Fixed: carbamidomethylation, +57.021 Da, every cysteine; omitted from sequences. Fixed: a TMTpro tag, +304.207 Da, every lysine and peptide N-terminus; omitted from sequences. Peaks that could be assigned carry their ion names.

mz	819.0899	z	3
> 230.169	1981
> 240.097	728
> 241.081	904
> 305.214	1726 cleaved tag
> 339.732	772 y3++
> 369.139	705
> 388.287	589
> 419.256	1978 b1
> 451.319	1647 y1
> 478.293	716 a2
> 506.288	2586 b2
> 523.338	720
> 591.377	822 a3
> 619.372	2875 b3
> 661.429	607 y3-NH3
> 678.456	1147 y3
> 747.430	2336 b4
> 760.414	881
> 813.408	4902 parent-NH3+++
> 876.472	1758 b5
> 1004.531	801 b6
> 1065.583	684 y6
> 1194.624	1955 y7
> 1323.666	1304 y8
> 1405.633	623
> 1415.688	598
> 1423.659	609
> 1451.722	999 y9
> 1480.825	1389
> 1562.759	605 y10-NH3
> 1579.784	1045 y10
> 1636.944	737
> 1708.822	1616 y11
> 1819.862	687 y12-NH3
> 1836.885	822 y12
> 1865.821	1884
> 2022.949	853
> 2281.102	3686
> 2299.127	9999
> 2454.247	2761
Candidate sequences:
1. NSLQEQQEEEEEARK (confidence 0.99)
Modified residues: only the fixed ones; Mass error: -0.2 ppm; Explained intensity: 54%; Bond coverage: 11 of 14; Source protein: Myosin-10 (Myh10, Q61879); Protein positions: 1346-1360; Organism: Mus musculus

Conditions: Sampled organism(s): Mus musculus. Recorded for this sample: material: chondrocytes; extract: total protein (unenriched); fraction: 11. Proteins were digested with trypsin. These spectra were measured on Orbitrap Fusion Lumos.